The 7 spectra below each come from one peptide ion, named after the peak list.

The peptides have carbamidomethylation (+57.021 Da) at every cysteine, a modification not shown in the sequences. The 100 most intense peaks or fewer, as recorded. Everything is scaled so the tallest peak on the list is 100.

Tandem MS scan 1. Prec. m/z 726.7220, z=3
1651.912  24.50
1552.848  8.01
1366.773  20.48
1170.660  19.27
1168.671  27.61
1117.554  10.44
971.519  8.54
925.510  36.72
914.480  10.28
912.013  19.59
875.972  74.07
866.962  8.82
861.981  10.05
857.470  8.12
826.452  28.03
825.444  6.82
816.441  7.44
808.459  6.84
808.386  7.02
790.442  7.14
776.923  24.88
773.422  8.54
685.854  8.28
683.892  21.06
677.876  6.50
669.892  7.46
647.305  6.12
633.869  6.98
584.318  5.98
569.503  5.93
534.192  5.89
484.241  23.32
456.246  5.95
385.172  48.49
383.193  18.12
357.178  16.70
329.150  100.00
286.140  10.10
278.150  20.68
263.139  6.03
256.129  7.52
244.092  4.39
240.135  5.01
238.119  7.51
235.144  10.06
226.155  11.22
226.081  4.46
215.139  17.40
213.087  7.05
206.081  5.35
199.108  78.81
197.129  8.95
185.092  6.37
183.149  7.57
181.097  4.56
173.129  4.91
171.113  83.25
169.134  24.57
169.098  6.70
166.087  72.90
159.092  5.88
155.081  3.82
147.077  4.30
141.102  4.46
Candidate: TPPSPKVTYKAPVPTGEVYF
Match confidence: fairly high, 90%
Other possibilities: none
Mods: none
Explained intensity: 70%
Residues the ladder does not order: T1-P2, P3-S4, P5-T8, K10-A11, P12-V13, P14-E17
Peak labels: 141.10 int(AP-CO), 166.09 y1, 169.10 int(AP), 169.13 int(PV-CO), 171.11 a2, 181.10 b2-H2O, 185.09 int(PS), 197.13 int(PV), 199.11 b2, 226.16 int(PK), 235.14 int(VY-CO), 238.12 int(PTG-H2O), 256.13 int(PTG), 263.14 int(VY), 278.15 b3-H2O, 286.14 int(GEV), 329.15 y2, 383.19 b4, 385.17 int(PTGE), 484.24 int(PTGEV), 647.31 int(PTGEVY), 683.89 b13++, 685.85 y12++, 790.44 b8-H2O, 808.46 b8, 866.96 b17-H2O++, 875.97 b17++, 925.51 b18++, 971.52 b9, 1170.66 b11, 1366.77 b13

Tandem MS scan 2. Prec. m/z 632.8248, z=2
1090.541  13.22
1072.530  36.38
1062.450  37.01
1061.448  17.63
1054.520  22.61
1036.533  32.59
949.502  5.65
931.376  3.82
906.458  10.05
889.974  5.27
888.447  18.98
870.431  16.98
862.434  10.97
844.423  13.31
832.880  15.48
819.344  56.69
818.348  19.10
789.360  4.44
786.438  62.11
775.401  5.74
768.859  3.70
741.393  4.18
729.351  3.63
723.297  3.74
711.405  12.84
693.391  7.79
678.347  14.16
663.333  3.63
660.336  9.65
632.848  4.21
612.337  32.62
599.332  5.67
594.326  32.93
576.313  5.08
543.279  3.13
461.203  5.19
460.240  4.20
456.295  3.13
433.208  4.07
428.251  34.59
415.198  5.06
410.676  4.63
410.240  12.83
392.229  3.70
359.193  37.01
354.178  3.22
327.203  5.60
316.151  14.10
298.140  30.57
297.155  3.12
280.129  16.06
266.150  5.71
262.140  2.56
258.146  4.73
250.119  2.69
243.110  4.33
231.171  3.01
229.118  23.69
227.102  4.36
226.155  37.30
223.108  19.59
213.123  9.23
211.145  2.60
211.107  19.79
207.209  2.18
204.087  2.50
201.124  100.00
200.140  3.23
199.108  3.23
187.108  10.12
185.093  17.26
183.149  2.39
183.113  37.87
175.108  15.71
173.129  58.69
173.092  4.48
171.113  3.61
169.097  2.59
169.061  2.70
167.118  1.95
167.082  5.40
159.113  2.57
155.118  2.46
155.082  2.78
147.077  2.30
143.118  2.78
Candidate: EVSYPKTTPSVG
Match confidence: high, 99%
Other possibilities: none
Mods: none
Explained intensity: 43%
Residues the ladder does not order: E1-V2, P5-T7, V11-G12
Peak labels: 175.11 y2, 201.12 a2, 211.11 b2-H2O, 229.12 b2, 262.14 y3, 298.14 b3-H2O, 316.15 b3, 327.20 int(PKT), 359.19 y4, 428.25 int(PKTT), 460.24 y5, 461.20 b4-H2O, 543.28 y6-H2O, 612.34 int(PKTTPS), 786.44 y8, 888.45 b8-H2O, 906.46 b8, 949.50 y9, 1036.53 y10, 1072.53 b10-H2O, 1090.54 b10

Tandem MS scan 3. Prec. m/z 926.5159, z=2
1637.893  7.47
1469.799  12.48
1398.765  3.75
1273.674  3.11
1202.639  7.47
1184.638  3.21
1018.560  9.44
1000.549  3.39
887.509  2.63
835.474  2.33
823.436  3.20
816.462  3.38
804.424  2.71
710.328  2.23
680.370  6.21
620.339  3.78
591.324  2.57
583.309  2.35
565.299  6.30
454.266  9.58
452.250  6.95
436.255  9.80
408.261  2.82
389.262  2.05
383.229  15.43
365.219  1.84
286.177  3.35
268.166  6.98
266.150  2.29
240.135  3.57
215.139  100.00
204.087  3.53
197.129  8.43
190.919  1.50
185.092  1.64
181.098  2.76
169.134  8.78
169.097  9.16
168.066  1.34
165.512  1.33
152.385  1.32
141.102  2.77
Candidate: EEKPVPAAPVPSPVAPAPV
Match confidence: fairly high, 90%
Other possibilities: none
Mods: none
Explained intensity: 83%
Residues the ladder does not order: E1-V5, P6-V10, P11-S12, P13-V14, P18-V19
Peak labels: 141.10 int(PA-CO), 169.10 int(PA), 185.09 int(PS), 197.13 y2-H2O, 215.14 y2, 240.14 int(PAA), 266.15 int(PAP), 268.17 y3-H2O, 286.18 y3, 365.22 y4-H2O, 383.23 y4, 436.26 int(PVPAA), 452.25 int(PSPVA), 454.27 y5, 565.30 b5-H2O, 583.31 b5, 804.42 b8-H2O, 816.46 y9-H2O, 1000.55 b10-H2O, 1018.56 b10, 1184.64 b12-H2O, 1202.64 b12, 1398.77 b14, 1469.80 b15, 1637.89 b17

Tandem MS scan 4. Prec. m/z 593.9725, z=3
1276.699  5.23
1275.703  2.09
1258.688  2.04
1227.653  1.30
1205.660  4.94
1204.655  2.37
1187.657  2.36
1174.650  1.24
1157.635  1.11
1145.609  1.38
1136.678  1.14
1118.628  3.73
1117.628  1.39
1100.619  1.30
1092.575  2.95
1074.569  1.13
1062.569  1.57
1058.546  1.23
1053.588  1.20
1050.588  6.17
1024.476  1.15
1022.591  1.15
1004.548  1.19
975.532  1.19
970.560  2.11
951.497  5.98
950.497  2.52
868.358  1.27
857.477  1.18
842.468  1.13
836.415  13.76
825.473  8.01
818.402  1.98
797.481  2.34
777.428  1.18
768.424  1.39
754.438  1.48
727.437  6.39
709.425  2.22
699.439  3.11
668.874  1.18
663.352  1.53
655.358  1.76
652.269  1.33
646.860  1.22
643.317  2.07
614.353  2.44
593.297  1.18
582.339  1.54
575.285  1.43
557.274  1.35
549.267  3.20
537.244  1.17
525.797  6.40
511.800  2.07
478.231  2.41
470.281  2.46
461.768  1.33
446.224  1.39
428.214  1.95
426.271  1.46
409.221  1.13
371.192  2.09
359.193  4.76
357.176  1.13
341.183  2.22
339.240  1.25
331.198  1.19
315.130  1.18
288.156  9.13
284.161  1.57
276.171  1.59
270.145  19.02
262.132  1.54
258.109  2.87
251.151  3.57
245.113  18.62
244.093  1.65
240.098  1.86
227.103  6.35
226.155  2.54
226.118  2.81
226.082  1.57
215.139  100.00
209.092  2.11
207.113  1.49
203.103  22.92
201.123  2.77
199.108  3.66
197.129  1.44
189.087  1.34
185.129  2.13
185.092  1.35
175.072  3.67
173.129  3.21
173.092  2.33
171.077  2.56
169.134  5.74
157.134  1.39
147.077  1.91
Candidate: LHLRFSAPQIENEPE
Match confidence: fairly high, 90%
Other possibilities: none
Mods: none
Explained intensity: 15%
Residues the ladder does not order: L1-H2, L3-S6, N12-E13, P14-E15
Peak labels: 227.10 y2-H2O, 245.11 y2, 251.15 b2, 461.77 b8++, 525.80 b9++, 582.34 b10++, 646.86 b11++, 754.44 b6, 797.48 a7, 825.47 b7, 1022.59 a9, 1050.59 b9

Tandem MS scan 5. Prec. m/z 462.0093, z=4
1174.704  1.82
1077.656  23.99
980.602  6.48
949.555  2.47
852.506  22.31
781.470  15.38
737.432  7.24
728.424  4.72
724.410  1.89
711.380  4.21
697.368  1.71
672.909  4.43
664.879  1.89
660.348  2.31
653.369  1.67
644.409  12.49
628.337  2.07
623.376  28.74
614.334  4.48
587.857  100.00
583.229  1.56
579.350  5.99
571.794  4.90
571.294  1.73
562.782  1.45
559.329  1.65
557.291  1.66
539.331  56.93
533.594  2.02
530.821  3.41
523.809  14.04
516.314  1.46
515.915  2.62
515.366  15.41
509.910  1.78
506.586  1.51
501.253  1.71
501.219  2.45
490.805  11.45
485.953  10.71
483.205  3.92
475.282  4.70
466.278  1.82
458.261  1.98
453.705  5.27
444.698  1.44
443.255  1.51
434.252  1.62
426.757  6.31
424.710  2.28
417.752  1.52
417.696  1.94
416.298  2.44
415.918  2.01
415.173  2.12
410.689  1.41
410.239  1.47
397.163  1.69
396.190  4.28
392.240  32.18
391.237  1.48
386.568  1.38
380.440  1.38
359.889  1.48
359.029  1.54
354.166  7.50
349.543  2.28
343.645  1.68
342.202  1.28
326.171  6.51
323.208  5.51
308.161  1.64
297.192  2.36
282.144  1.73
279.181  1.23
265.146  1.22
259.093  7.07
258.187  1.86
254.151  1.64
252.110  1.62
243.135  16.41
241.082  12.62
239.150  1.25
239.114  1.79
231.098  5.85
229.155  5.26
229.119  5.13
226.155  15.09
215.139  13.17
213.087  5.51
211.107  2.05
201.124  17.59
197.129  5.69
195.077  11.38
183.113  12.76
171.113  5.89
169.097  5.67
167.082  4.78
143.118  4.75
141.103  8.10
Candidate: EEIEVAPPKAHEVRIK
Match confidence: fairly high, 90%
Other possibilities: none
Mods: none
Explained intensity: 74%
Residues the ladder does not order: R14-K16
Peak labels: 141.10 int(AP-CO), 143.12 int(VA-CO), 169.10 int(AP), 171.11 int(VA), 201.12 int(EV-CO), 211.11 int(EV-H2O), 215.14 int(EI-CO), 226.16 int(PK), 229.12 int(EV), 231.10 a2, 241.08 b2-H2O, 243.14 int(EI), 258.19 y4++, 259.09 b2, 297.19 int(PKA), 323.21 int(PPK), 342.20 int(IEV), 354.17 b3-H2O, 359.89 y9+++, 391.24 y6++, 392.24 y10+++, 415.92 y11+++, 416.30 y3, 417.75 y7-H2O++, 426.76 y7++, 434.25 int(PKAH), 483.21 b4-H2O, 490.81 y8++, 501.22 b4, 515.37 y4, 530.82 y9-NH3++, 539.33 y9++, 587.86 y10++, 623.38 y11++, 644.41 y5, 660.35 int(PPKAHE), 672.91 y12++, 728.42 y13-H2O++, 737.43 y13++, 781.47 y6, 852.51 y7, 980.60 y8, 1077.66 y9, 1174.70 y10

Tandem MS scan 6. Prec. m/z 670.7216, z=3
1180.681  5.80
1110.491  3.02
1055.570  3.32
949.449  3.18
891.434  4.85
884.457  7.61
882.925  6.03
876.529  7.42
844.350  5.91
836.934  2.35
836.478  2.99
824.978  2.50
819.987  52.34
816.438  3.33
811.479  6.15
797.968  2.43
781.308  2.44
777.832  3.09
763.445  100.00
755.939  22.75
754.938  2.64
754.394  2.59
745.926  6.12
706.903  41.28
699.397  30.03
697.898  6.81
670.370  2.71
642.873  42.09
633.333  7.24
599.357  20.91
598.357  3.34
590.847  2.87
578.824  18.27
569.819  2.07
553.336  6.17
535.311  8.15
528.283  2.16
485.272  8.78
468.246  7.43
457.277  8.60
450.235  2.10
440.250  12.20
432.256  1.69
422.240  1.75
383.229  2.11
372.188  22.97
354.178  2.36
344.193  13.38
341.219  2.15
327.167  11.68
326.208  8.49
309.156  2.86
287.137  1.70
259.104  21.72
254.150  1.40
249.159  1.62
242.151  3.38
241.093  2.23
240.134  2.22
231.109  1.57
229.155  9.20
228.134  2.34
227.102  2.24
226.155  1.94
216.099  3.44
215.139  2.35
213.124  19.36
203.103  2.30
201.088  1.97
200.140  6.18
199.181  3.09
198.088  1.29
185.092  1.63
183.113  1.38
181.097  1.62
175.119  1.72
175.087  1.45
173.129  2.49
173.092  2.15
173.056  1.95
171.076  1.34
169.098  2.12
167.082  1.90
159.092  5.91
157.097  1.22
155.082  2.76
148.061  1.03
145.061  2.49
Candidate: GSNLLLQSPGVLTAARERK
Match confidence: fairly high, 90%
Other possibilities: none
Mods: none
Explained intensity: 61%
Residues the ladder does not order: G1-S2, P9-R16, E17-K19
Peak labels: 145.06 b2, 155.08 int(PG), 157.10 int(GV), 167.08 int(SP-H2O), 173.09 int(TA), 185.09 int(SP), 198.09 int(QS-H2O), 200.14 int(NL-CO), 215.14 int(LT), 216.10 int(QS), 228.13 int(NL), 231.11 a3, 241.09 b3-H2O, 242.15 int(LQ), 254.15 int(PGV), 259.10 b3, 341.22 int(NLL), 344.19 a4, 354.18 b4-H2O, 372.19 b4, 432.26 y3, 457.28 a5, 468.25 b5-NH3, 485.27 b5, 590.85 y11-NH3++, 598.36 b6, 599.36 y11++, 642.87 y12++, 697.90 y13-H2O++, 706.90 y13++, 754.94 y14-NH3++, 763.45 y14++, 811.48 y15-NH3++, 819.99 y15++, 876.53 y16++, 1180.68 y11-NH3

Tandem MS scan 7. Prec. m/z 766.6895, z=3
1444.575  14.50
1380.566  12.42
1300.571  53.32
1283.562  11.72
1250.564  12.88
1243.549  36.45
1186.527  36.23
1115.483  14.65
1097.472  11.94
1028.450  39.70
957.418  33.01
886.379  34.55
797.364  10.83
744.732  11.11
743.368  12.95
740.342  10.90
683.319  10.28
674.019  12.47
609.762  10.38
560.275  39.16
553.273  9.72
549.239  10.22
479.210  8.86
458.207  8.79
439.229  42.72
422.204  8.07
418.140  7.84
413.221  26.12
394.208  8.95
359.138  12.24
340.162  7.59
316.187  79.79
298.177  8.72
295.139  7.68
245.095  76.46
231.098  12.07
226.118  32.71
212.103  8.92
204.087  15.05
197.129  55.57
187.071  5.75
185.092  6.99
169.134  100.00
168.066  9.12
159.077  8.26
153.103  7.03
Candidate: KPSEGEEEAASAGGPQVNPM(ox)PVT
Match confidence: fairly high, 90%
Other possibilities: none
Mods: oxidation on M20
Explained intensity: 78%
Residues the ladder does not order: K1-E8, P15-N18, P19-M20, P21-T23
Peak labels: 159.08 int(AS), 169.13 int(PV-CO), 185.09 int(PS), 187.07 int(EG), 197.13 int(PV), 212.10 int(NP), 226.12 int(PQ), 245.10 int(PM(ox)), 298.18 y3-H2O, 316.19 y3, 340.16 int(GGPQ), 359.14 int(NPM(ox)), 439.23 int(PQVN), 458.21 int(VNPM(ox)), 479.21 b9++, 549.24 b11-H2O++, 560.28 y5, 683.32 int(PQVNPM(ox)), 886.38 b8, 957.42 b9, 1028.45 b10, 1097.47 b11-H2O, 1115.48 b11, 1186.53 b12, 1243.55 b13, 1283.56 b14-NH3, 1300.57 b14

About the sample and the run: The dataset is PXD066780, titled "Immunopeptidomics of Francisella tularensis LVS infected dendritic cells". These peptides were analyzed without prior protease digestion. The peptides were measured on Q Exactive.